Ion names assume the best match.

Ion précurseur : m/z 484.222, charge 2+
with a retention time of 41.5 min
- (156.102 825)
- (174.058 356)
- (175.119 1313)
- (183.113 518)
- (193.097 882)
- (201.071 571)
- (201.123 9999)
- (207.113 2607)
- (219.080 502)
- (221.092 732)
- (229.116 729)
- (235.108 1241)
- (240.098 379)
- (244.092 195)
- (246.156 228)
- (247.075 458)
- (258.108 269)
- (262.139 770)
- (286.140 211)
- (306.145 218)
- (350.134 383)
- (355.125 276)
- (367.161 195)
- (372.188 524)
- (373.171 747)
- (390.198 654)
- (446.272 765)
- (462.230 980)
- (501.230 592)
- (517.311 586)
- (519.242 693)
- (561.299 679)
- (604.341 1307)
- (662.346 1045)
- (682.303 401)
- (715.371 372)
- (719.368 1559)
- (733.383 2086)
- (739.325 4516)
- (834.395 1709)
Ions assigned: 201.123 a2; 739.325 y6; 834.395 y7-H2O; 193.097 int. GY-CO; 262.139 y2; 373.171 y3-NH3; 221.092 int. GY; 229.116 b2; 519.242 y4; 390.198 y3; 501.230 y4-H2O; 372.188 y3-H2O; 682.303 y5; 350.134 int. GYE; 240.098 int. EQ-H2O; 258.108 int. EQ; 286.140 b3; 244.092 int. QD
Proposed peptides: {"DIGYEQDK": "99%"}
Modifications: none; Chemical formula: C41H62N10O17; Calculated monoisotopic mass: 966.4294 Da; Share of listed intensity explained: 57%; Bonds covered: 5 of 7; Species: Ruegeria pomeroyi; Measured neutral mass: 966.429 Da; Order not fixed by the main ion series: D1-I2, D7-K8
Likely co-fragmented peptide: MDDSASIAR, 2+, precursor 483.22. Ions: 175.119 y1; 246.156 y2; 247.075 b2; 446.272 y4; 517.311 y5; 604.341 y6; 719.368 y7

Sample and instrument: The study's record names Alteromonas macleodii and Ruegeria pomeroyi DSS-3. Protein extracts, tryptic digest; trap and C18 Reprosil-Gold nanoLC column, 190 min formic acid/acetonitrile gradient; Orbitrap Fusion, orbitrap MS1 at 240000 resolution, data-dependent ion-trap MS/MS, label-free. Experimental condition: strain: DSS-3; material: cells; medium: acetate. Digestion of the proteins employed trypsin. Measurements were performed with Orbitrap Fusion as the instrument.